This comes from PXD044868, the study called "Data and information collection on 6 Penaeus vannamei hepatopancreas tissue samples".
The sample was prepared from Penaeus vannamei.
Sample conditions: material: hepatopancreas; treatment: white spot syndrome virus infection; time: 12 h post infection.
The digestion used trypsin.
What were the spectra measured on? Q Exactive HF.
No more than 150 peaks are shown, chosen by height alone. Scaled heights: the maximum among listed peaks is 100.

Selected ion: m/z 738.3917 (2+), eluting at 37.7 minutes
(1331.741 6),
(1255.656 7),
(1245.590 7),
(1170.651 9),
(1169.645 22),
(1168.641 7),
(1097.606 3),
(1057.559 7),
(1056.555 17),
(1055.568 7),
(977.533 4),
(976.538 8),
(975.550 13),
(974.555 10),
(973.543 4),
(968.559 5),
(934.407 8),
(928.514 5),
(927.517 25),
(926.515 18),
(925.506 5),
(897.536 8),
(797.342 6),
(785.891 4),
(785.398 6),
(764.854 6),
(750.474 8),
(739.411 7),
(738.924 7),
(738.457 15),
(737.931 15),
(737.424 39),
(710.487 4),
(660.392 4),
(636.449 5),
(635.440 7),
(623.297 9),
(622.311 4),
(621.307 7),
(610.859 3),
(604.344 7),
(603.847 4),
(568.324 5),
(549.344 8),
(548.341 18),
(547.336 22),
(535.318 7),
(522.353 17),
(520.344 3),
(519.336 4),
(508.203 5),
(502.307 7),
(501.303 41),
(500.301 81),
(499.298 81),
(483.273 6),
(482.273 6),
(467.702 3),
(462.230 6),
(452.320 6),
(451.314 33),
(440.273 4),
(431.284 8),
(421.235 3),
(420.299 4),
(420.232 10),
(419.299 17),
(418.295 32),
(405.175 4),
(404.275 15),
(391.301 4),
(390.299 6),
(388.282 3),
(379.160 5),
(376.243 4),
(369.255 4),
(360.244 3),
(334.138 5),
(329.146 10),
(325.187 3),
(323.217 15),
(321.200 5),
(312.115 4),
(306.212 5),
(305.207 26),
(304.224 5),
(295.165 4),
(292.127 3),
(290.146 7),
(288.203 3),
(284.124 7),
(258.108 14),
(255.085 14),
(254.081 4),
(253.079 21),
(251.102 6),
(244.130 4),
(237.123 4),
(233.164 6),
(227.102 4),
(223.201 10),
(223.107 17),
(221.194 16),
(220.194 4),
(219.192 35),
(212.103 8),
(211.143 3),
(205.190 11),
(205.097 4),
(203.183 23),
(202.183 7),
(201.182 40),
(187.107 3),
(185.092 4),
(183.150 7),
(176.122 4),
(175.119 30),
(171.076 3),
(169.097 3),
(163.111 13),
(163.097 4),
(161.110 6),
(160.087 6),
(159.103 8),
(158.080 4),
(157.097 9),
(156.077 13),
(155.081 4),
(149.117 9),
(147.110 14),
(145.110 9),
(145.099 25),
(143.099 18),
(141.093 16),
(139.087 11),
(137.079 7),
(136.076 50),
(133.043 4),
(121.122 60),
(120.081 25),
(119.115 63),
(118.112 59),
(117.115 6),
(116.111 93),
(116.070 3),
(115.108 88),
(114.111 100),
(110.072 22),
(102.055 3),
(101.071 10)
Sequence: SYQEAFDIAK[+304.2054]
P(correct): 95%
Chemical formula: C60[13C]7H102N15[15N]O21; Monoisotopic mass: 1474.7611 Da; Precursor mass error: +5.3 ppm; Protein: 14-3-3 protein zeta (C7M84_000361, A0A423TWV0); Residues: 149-158; Taxon: Penaeus vannamei
Annotated peaks: 101.071 (imm Q); 102.055 (imm E); 114.111 (reporter ion); 115.108 (reporter ion); 116.111 (reporter ion); 117.115 (reporter ion); 118.112 (reporter ion); 119.115 (reporter ion); 121.122 (reporter ion); 136.076 (imm Y); 137.079 (imm Y+i); 223.107 (a2); 251.102 (b2); 379.160 (b3); 440.273 (y5-H2O^2); 451.314 (y1); 452.320 (y1+i); 508.203 (b4); 522.353 (y2); 604.344 (y8-H2O^2); 635.440 (y3); 750.474 (y4); 897.536 (y5); 968.559 (y6); 1097.606 (y7)